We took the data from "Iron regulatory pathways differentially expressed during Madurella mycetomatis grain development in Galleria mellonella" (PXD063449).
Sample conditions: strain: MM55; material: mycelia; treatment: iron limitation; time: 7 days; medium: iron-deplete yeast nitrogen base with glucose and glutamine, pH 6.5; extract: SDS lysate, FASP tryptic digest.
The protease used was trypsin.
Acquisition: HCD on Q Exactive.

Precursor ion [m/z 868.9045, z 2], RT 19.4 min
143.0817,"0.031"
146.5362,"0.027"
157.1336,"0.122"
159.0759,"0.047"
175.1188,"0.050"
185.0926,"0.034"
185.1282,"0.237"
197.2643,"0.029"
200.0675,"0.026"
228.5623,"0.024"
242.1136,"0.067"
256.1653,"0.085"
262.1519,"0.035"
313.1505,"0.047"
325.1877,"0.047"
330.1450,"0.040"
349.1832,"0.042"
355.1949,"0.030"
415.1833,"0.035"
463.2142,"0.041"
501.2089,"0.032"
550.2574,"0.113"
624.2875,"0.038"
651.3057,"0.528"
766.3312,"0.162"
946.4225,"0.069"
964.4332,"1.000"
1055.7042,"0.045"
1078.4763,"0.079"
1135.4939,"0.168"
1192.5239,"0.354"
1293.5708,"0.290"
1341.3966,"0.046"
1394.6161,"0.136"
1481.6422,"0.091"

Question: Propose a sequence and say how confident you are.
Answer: IAASTTGGNPTDTSNSSR (very high)

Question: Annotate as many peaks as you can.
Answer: 143.0817 -> internal AA, 157.1336 -> a2, 159.0759 -> internal AS, 175.1188 -> y1, 185.1282 -> b2, 256.1653 -> b3, 262.1519 -> y2, 313.1505 -> internal NPT, 325.1877 -> b4-H2O, 349.1832 -> y3, 415.1833 -> internal PTDT, 550.2574 -> y5, 651.3057 -> y6, 766.3312 -> y7, 946.4225 -> y9-H2O, 964.4332 -> y9, 1078.4763 -> y10, 1135.4939 -> y11, 1192.5239 -> y12, 1293.5708 -> y13, 1394.6161 -> y14, 1481.6422 -> y15

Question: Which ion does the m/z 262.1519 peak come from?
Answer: At m/z 262.1519: y2, corresponding to the last 2 residues (SR), charge 1+.